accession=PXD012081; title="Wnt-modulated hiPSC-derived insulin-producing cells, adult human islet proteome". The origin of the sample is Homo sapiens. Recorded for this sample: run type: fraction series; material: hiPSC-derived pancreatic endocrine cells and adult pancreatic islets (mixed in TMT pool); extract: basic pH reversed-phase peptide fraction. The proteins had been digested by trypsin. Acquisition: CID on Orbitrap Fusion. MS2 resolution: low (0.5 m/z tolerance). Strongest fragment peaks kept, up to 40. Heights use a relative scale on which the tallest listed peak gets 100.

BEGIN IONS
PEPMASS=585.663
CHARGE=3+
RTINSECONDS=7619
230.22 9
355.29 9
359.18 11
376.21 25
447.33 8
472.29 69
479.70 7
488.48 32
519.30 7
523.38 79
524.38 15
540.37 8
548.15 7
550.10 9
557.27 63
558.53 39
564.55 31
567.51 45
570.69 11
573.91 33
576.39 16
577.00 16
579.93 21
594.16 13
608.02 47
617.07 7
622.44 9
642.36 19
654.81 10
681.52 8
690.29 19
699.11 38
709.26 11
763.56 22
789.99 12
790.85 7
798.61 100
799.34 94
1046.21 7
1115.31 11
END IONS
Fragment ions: y4²⁺ (355.29); y1-NH3 (359.18); y1 (376.21); b2 (472.29); b6²⁺ (488.48); y2 (523.38); y2+i (524.38); b8-H2O²⁺ (558.53); b8²⁺ (567.51); precursor-H2O³⁺ (579.93); b9-H2O²⁺ (608.02); b9²⁺ (617.07); y3 (622.44); y9²⁺ (642.36); b10-H2O²⁺ (681.52); b10²⁺ (690.29); y4 (709.26)
Likeliest peptide: [TMT6plex]-IEFLNEASVM[Oxidation]K[TMT6plex], 0.99
Mods: a TMT 6/10/11-plex tag on the N-terminus, oxidation on M10 and a TMT 6/10/11-plex tag on K11 | Chemical formula: C73[13C]8H133N15[15N]2O23S | Calculated monoisotopic mass: 1753.9690 Da | Explained intensity: 46% | Cleavages seen: 6 of 10 | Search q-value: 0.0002 | Neutral mass: 1753.967 Da | Order not fixed by the main ion series: I1-E2, F3-E6